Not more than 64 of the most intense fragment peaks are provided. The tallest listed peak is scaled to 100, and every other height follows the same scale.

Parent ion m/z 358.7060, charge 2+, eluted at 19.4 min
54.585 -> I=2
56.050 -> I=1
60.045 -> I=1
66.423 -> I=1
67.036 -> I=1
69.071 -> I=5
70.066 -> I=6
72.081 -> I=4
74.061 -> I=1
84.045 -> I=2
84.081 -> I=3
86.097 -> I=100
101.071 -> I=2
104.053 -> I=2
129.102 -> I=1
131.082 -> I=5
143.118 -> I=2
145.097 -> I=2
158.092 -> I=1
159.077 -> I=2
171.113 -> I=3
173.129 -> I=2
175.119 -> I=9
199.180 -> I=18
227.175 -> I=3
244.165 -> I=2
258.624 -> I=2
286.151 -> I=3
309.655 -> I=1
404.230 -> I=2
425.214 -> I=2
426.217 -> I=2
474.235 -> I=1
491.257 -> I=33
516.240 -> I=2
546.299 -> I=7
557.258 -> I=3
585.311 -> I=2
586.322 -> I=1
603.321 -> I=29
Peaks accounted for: 175.119 y1; 546.299 y5; 603.321 y6; 171.113 b2; 158.092 y1-NH3; 585.311 y6-H2O; 425.214 b5-H2O; 143.118 a2; 131.082 GT-CO internal; 159.077 GT internal; 72.081 imm. V; 74.061 imm. T; 86.097 imm. L/I
Candidate sequences:
1) IGGTNVR (80%)
2) anything else (20%)

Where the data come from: The sample is from Mus musculus. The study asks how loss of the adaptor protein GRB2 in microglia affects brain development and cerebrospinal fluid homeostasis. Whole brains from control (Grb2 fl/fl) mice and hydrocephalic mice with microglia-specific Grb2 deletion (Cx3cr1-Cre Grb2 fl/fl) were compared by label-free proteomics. Sample details: material: whole brain; genotype: microglia-specific Grb2 knockout (Cx3cr1-Cre Grb2 fl/fl); health: hydrocephalus. The peptides result from digestion with trypsin. Spectra were recorded on Q Exactive Plus using HCD fragmentation.